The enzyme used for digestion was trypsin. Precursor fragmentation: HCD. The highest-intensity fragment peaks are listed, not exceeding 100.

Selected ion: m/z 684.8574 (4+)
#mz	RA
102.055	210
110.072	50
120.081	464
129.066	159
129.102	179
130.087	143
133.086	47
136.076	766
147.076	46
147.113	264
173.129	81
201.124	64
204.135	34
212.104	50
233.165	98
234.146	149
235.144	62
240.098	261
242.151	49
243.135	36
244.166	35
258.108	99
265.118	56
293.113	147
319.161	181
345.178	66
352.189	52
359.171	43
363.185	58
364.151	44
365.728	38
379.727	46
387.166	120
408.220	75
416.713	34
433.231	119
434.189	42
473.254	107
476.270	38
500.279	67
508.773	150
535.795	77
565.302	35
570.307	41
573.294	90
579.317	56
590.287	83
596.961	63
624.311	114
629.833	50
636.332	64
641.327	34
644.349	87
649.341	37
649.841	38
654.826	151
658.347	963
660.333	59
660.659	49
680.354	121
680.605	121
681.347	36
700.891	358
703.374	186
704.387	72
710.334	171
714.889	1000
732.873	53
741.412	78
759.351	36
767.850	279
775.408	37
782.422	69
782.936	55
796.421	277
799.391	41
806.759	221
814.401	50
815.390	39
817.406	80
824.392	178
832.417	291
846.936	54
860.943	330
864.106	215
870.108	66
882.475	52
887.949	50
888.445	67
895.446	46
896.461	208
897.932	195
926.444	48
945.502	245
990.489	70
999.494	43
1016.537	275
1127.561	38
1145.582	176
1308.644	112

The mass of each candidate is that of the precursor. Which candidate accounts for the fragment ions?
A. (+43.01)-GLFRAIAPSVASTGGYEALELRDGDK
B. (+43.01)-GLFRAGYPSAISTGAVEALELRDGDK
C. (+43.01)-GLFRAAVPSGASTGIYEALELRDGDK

Pick C, (+43.01)-GLFRAAVPSGASTGIYEALELRDGDK. b and y ions matched in the spectrum: 22 for A, 20 for B and 28 for C.

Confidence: 99%
Fragment assignments:
102.055,immonium E
120.081,immonium F
129.066,internal-GA
129.102,y1-H2O
130.087,y1-NH3
136.076,immonium Y
147.113,y1
242.151,internal-AAV
243.135,internal-LE
265.118,internal-YE-CO
293.113,internal-YE
319.161,y3
352.189,y6^2+
364.151,internal-YEA
416.713,y7^2+
434.189,y4
473.254,y8^2+
500.279,b10^2+
508.773,y9^2+
535.795,b11^2+
570.307,b5-H2O
573.294,y10^2+
579.317,b12^2+
590.287,y5
629.833,b13^2+
649.341,b14-H2O^2+
649.841,b14-H2O^2+ M+1
654.826,y11^2+
658.347,b14^2+
660.333,y19^3+
680.354,precursor-H2O^4+
680.605,precursor-NH3^4+
703.374,y6
714.889,b15^2+
741.412,b7-NH3
796.421,b16^2+
806.759,b23^3+
814.401,y7-H2O
815.390,y7-NH3
832.417,y7
860.943,b17^2+
864.106,b25^3+
887.949,b18-NH3^2+
888.445,b18-NH3^2+ M+1
896.461,b18^2+
945.502,y8
1016.537,y9
1127.561,y10-H2O
1145.582,y10
1308.644,y11